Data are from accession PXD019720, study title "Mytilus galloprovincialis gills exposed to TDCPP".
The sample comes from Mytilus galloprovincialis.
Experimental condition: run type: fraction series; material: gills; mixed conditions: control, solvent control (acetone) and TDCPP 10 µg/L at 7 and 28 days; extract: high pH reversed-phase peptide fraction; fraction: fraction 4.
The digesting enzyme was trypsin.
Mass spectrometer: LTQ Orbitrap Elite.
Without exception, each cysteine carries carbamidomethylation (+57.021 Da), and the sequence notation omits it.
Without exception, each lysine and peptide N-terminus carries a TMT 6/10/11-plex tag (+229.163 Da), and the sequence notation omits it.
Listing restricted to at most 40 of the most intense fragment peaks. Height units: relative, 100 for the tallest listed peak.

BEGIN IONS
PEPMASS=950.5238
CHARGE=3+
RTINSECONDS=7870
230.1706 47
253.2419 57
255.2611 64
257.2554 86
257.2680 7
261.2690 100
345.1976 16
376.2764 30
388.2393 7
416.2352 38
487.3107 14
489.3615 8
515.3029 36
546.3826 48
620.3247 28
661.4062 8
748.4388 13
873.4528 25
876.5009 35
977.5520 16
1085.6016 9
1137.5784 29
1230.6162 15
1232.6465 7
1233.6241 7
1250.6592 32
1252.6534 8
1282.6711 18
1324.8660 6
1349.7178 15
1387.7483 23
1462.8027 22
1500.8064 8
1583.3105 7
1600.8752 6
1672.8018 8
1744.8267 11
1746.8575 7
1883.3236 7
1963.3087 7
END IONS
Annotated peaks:
* 230.17 = tag ion
* 345.20 = b1
* 376.28 = y1
* 388.24 = a2
* 416.24 = b2
* 487.31 = a3
* 489.36 = y2
* 515.30 = b3
* 546.38 = y3
* 661.41 = y4
* 748.44 = y5
* 873.45 = PSKSED internal
* 876.50 = y7
* 977.55 = y8
* 1137.58 = y9
* 1232.65 = y10-18
* 1233.62 = y10-17
* 1250.66 = y10
* 1349.72 = y11
* 1387.75 = b9
* 1462.80 = y12
Peptide: DAVPSKSEDIVLCTGASDGIK
Chance of being right: 0.99
Mass error: +1.2 ppm
Intensity explained: 51%
Bonds covered: 14 of 20
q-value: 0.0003
Protein's organism: Mytilus galloprovincialis